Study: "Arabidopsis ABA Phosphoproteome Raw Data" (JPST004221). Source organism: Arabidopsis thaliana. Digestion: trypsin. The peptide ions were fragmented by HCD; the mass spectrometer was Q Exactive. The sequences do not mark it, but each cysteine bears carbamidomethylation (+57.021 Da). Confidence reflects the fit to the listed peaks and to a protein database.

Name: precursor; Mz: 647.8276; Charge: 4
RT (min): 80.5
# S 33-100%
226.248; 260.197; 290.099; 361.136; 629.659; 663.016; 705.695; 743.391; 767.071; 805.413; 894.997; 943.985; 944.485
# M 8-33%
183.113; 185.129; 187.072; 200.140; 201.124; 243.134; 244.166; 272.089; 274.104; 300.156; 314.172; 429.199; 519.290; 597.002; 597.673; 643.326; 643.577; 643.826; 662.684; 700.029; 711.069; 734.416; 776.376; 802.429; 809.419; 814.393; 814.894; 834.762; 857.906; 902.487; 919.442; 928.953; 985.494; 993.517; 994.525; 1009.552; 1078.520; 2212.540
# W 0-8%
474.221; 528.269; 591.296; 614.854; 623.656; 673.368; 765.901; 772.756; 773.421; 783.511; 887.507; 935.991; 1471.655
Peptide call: SSDALEVPPRPIKES[Phospho]PTLSEDIK
Confidence: high
Modifications: phosphorylation on S15
Elemental formula: C109H183N28O42P
Explained intensity: 67%
Measured neutral mass: 2587.281 Da
Residues the ladder does not order: P8-S15, P16-L18, S19-D21, I22-K23
Fragment annotation: {"y2": 260.197, "y5": 591.296, "y8": 902.487, "y16²⁺": 943.985, "y16³⁺": 629.659, "y17²⁺": 993.517, "y17³⁺": 662.684, "y18³⁺": 705.695, "y19³⁺": 743.391, "y20³⁺": 767.071, "y21³⁺": 805.413, "b3": 290.099, "b4": 361.136, "b5": 474.221, "y16-H3PO4²⁺": 894.997, "b3-H2O": 272.089, "precursor-H2O⁴⁺": 643.326, "precursor-NH3⁴⁺": 643.577, "internal LS-H2O": 183.113, "internal AL": 185.129, "internal DA": 187.072, "internal LS": 201.124, "internal LE": 243.134, "internal SDA": 274.104, "internal DAL": 300.156, "internal ALE": 314.172, "internal DALE": 429.199, "internal PTLSE": 528.269, "precursor-NH3⁴⁺ 13C": 643.826, "y17³⁺ 13C": 663.016, "y16²⁺ 13C": 944.485}